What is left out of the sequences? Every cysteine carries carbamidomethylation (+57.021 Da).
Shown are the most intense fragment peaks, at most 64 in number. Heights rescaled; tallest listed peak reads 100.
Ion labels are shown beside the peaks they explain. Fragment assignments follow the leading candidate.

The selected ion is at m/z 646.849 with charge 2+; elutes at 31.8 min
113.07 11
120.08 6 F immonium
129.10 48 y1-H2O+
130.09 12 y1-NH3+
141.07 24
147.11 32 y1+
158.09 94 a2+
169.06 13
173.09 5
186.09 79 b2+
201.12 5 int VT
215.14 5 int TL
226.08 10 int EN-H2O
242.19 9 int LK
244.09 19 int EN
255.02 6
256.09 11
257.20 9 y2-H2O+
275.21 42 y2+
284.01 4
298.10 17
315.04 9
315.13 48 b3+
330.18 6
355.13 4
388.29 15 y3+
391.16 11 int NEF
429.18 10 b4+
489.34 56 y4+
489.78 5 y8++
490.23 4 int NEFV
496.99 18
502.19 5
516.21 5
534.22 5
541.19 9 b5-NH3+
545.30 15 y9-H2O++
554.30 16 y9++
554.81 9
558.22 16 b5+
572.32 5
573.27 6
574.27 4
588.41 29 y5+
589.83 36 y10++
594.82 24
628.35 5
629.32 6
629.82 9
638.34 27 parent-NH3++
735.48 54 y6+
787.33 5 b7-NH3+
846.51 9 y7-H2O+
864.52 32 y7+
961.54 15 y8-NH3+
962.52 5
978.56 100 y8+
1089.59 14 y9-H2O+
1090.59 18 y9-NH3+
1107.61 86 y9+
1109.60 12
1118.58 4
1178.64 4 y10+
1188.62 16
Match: [Carbamyl]-AAENEFVTLKK
P(correct): 99%
Modified residues: carbamylation on the N-terminus; Molecular formula: C57H93N15O19; Calculated monoisotopic mass: 1291.6772 Da; Explained intensity: 80%; Observed mass: 1291.683 Da; Residues the ladder does not order: none

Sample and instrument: Derived from Homo sapiens. For these spectra the fragmentation method was HCD.